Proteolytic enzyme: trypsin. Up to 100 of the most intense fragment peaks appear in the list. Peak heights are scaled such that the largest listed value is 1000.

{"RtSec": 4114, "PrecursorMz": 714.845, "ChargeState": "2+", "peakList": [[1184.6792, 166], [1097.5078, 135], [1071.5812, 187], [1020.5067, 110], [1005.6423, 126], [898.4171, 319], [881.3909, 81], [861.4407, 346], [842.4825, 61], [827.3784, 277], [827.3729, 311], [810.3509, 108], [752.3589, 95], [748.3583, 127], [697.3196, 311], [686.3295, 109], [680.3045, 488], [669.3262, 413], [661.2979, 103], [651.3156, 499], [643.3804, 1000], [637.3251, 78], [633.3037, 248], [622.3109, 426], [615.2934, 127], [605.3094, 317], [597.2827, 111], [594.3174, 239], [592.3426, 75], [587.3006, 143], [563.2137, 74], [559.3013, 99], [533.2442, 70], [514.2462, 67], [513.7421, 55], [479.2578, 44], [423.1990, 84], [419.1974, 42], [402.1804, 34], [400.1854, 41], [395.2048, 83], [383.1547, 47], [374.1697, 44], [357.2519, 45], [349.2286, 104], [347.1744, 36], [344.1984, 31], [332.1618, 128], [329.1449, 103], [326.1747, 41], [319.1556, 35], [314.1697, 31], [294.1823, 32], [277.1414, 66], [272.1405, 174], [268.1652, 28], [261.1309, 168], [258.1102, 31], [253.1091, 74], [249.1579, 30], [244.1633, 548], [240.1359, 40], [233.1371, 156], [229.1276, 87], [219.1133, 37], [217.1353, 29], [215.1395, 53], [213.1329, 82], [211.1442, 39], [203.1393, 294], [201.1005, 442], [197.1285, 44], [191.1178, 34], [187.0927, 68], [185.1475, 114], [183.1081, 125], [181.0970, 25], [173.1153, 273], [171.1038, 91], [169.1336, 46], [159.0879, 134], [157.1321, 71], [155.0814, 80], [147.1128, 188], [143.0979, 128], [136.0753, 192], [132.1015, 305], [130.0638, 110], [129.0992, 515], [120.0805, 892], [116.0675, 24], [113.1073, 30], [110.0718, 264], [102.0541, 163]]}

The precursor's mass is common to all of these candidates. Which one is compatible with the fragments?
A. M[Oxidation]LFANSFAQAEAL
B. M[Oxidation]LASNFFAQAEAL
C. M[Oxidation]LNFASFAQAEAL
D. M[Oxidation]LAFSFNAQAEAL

B: M[Oxidation]LASNFFAQAEAL.

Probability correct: 0.99
Fragment annotation: imm. F (120.0805), b6 (680.3045), b8 (898.4171), y1 (132.1015), y2 (203.1393), b7 (827.3784), b2 (261.1309), imm. E (102.0541), b10 (1097.5078), b3 (332.1618), b7-NH3 (810.3509), internal QAE (329.1449), b8-NH3 (881.3909), b5 (533.2442), y5-NH3 (514.2462), b2-CH4SO (197.1285), b4 (419.1974), internal AQAE (400.1854), internal FAQ (347.1744), y3-H2O (314.1697), b3-CH4SO (268.1652)